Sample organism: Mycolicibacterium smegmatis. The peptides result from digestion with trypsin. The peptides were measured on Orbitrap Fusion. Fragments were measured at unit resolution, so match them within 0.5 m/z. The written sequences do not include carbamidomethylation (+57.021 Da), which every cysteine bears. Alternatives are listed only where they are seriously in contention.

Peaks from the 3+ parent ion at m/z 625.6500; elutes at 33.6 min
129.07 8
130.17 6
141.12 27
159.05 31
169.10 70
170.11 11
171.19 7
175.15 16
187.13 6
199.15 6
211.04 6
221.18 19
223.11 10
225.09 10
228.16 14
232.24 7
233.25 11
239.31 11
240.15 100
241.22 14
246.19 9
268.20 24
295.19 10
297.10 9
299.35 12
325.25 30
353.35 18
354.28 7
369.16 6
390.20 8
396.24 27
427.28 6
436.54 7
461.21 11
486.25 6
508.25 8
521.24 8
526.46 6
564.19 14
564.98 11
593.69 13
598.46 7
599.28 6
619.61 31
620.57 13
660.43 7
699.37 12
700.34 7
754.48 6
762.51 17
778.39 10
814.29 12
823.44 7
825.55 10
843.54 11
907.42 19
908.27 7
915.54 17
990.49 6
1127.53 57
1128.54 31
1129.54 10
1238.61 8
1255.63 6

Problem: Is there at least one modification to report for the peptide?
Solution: Nope.

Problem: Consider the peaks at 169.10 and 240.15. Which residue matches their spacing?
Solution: The separation is 71.05, consistent with alanine (A) at residue mass 71.04.

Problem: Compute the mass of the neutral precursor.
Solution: 1873.928 Da, the result of (m/z minus 1.00728) times 3.

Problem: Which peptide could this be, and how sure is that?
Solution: PAALPAVQPDTDTHASAGR, probability 0.99

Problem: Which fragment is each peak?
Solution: {"b3": 240.15, "b2": 169.10, "y11": 1127.53, "parent-H2O+++": 619.61, "y11 isotope": 1128.54, "a4": 325.25, "a2": 141.12, "b4": 353.35, "y9": 915.54, "y1": 175.15, "y11++": 564.19, "y18+++": 593.69, "y8": 814.29, "y7": 699.37, "y5": 461.21, "y12-NH3": 1238.61, "b6": 521.24, "y4": 390.20, "y15+++": 508.25, "y6": 598.46, "y2": 232.24, "y7 isotope": 700.34, "y12": 1255.63}

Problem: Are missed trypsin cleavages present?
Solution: No, none.